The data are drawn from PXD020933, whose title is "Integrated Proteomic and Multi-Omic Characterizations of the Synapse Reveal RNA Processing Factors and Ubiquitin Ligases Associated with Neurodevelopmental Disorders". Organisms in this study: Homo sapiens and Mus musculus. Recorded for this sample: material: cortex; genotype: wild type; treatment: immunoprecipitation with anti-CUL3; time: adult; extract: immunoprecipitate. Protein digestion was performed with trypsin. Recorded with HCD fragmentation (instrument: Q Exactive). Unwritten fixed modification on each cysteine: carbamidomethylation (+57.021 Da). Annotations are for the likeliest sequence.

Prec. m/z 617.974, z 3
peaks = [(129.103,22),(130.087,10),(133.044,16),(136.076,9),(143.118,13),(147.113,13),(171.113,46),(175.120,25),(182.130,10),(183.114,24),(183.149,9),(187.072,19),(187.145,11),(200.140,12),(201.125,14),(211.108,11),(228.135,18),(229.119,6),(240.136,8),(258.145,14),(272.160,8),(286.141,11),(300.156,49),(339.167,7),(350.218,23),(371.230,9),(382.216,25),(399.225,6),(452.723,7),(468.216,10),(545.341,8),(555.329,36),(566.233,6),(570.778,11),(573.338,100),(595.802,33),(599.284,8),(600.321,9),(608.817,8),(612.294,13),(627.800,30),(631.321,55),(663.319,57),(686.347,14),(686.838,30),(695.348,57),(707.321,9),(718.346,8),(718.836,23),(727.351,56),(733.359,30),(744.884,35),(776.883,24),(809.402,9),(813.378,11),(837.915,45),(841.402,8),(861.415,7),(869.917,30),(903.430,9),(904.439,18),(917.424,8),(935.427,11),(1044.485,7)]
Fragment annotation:
175.120,y1
382.216,y6²⁺
599.284,y9²⁺
627.800,y10²⁺
663.319,y11²⁺
727.351,y12²⁺
776.883,y13²⁺
841.402,y14²⁺
869.917,y15²⁺
171.113,b2
300.156,b3
399.225,b4
350.218,y6-CH4SO²⁺
595.802,y10-CH4SO²⁺
631.321,y11-CH4SO²⁺
695.348,y12-CH4SO²⁺
718.346,y12-H2O²⁺
718.836,y12-NH3²⁺
744.884,y13-CH4SO²⁺
809.402,y14-CH4SO²⁺
837.915,y15-CH4SO²⁺
143.118,a2
272.160,a3
371.230,a4
612.294,p-NH3³⁺
286.141,int GEV
Call: LGEVQAGW[Trp->Kynurenin]EDLRATM[Oxidation]R - 0.85; none of these - 0.15
Formula: C77H126N24O27S; Cleavages seen: 9 of 15; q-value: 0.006; Taxon: Mus musculus; Measured neutral mass: 1850.900 Da